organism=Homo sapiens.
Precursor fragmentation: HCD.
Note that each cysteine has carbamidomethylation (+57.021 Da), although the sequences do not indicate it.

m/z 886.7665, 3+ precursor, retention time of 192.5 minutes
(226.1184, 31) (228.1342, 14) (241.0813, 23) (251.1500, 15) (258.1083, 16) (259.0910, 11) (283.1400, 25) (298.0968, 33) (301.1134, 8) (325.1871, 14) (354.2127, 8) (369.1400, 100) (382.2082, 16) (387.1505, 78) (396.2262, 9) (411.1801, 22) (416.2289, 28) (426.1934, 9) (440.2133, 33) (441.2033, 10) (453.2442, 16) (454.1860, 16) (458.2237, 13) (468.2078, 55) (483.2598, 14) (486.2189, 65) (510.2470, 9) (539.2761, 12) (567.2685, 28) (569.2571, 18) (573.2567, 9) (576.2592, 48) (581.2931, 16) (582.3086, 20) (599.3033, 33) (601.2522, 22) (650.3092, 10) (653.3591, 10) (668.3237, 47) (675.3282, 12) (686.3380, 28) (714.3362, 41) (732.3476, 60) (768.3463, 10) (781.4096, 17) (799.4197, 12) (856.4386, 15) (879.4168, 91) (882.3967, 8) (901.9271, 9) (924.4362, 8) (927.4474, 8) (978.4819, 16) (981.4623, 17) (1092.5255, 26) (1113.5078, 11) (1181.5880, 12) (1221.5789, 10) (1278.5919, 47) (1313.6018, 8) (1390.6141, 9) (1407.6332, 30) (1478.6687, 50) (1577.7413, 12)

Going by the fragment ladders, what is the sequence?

Precursor (3+) at m/z 886.7665: neutral mass 2657.278 Da.

y ladder, read from the C-terminal end, beginning with water plus a proton (19.018):
y ion 416.2289: +397.2111 = residues not identified by this step
y ion 576.2592: +160.0303 = C(+57.02)
y ion 675.3282: +99.0690 = V
y ion 732.3476: +57.0194 = G
y ion 879.4168: +147.0692 = F
y ion 978.4819: +99.0651 = V
y ion 1092.5255: +114.0436 = N
y ion 1221.5789: +129.0534 = E
y ion 1278.5919: +57.0130 = G
y ion 1407.6332: +129.0413 = E
y ion 1478.6687: +71.0355 = A
y ion 1577.7413: +99.0726 = V
Subtracting the last y ion from MH+: 1080.54 = residues not identified by this step

b ions: N-terminus first, starting mass one proton (1.007):
b2 259.0910: +258.0837 = tentatively E + E
b3 387.1505: +128.0595 = Q
b4 486.2189: +99.0684 = V
b5 599.3033: +113.0844 = L/I
b6 686.3380: +87.0347 = S
b7 799.4197: +113.0817 = L/I
b8 856.4386: +57.0189 = G

Between the cleavages of b 856.4386 and y 1577.7413, by the precursor mass: 225.11 = maybe P + Q; order not shown

What the steps support is <258.0837>QVLSLG<225.11>VAEGENVFGVC<397.2111>; they leave the rest open. L stands for leucine or isoleucine, which have the same mass.

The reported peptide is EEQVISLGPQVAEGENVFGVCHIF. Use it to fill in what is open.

- EE: calculated 258.085, observed 258.0837
- PQ: calculated 225.111, observed 225.11
- HIF: calculated 397.211, observed 397.2111
Whole peptide: calculated 2657.280 Da, measured 2657.278.

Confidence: very strong, 99%
What each peak is: 226.1184 [internal PQ]; 228.1342 [internal QV]; 241.0813 [b2-18]; 251.1500 [internal HI]; 258.1083 [internal EQ]; 259.0910 [b2]; 283.1400 [internal GPQ]; 298.0968 [internal CH]; 301.1134 [internal GEN]; 325.1871 [internal PQV]; 369.1400 [b3-18]; 382.2082 [internal GPQV]; 387.1505 [b3]; 396.2262 [internal LGPQ]; 411.1801 [internal CHI]; 416.2289 [y3]; 440.2133 [y7^2]; 454.1860 [internal GVCH]; 458.2237 [a4]; 468.2078 [b4-18]; 486.2189 [b4]; 510.2470 [internal VCHI]; 576.2592 [y4]; 581.2931 [b5-18]; 599.3033 [b5]; 668.3237 [b6-18]; 675.3282 [y5]; 686.3380 [b6]; 732.3476 [y6]; 781.4096 [b7-18]; 799.4197 [b7]; 856.4386 [b8]; 879.4168 [y7]; 901.9271 [y16^2]; 978.4819 [y8]; 1092.5255 [y9]; 1221.5789 [y10]; 1278.5919 [y11]; 1390.6141 [y12-17]; 1407.6332 [y12]; 1478.6687 [y13]; 1577.7413 [y14]